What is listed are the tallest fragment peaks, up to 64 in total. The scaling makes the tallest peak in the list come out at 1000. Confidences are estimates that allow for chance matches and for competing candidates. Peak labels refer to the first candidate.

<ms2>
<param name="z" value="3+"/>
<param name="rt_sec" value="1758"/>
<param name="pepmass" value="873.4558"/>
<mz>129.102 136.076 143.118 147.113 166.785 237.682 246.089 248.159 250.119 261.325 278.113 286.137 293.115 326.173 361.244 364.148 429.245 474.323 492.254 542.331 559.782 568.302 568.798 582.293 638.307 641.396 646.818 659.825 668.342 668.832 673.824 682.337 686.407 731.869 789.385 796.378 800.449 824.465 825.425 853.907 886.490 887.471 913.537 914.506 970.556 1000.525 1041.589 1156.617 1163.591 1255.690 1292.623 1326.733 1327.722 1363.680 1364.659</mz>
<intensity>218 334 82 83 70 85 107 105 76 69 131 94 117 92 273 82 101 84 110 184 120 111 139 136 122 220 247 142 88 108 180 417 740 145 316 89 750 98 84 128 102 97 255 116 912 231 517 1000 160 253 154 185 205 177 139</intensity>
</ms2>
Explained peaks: 147.113 is y1 +K; 248.159 is y2 +T; 361.244 is y3 +L; 474.323 is y4 +I; 686.407 is y6 +PD; 800.449 is y7 +N; 913.537 is y8 +I; 970.556 is y9 +G; 1041.589 is y10 +A; 1156.617 is y11 +D; 1255.690 is y12 +V; 1326.733 is y13 +A; 429.245 is b4; 542.331 is b5 +I; 641.396 is b6 +V; 886.490 is b8 +NM; 1000.525 is b9 +N; 1163.591 is b10 +Y; 582.293 is b10^2+; 1292.623 is b11 +E; 646.818 is b11^2+; 1363.680 is b12 +A; 682.337 is b12^2+; 731.869 is b13^2+ +V; 789.385 is b14^2+ +D; 129.102 is y1-H2O; 492.254 is b9-NH3^2+; 638.307 is b11-NH3^2+; 673.824 is b12-NH3^2+; 246.089 is internal NM; 250.119 is internal NY-CO; 278.113 is internal NY; 293.115 is internal YE; 326.173 is internal PDI; 364.148 is internal YEA; 136.076 is Imm-Y
Peptide call: KGDKIVNMNYEAVDAGINPDILTK (99%)
PTMs: none
Molecular formula: C114H188N30O38S
Calculated monoisotopic mass: 2617.3422 Da
Mass error: +1.3 ppm
Cleavages seen: 18 of 23
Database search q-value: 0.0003
From protein: Pyruvate:ferredoxin oxidoreductase (nifJ, A0A4P9C5U9)
Residues: 592-615
Taxon: Eubacterium maltosivorans
Order not fixed by the main ion series: K1-K4, N7-M8, P19-D20

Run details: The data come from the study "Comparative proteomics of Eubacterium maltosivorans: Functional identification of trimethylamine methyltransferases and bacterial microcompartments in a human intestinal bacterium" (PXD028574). Organism: Eubacterium maltosivorans. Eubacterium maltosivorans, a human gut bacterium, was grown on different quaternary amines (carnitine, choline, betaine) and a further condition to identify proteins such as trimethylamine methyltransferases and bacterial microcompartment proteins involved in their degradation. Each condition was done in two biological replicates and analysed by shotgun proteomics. The proteins were cleaved with trypsin. Note that the data were acquired on Orbitrap Exploris 480 with HCD fragmentation.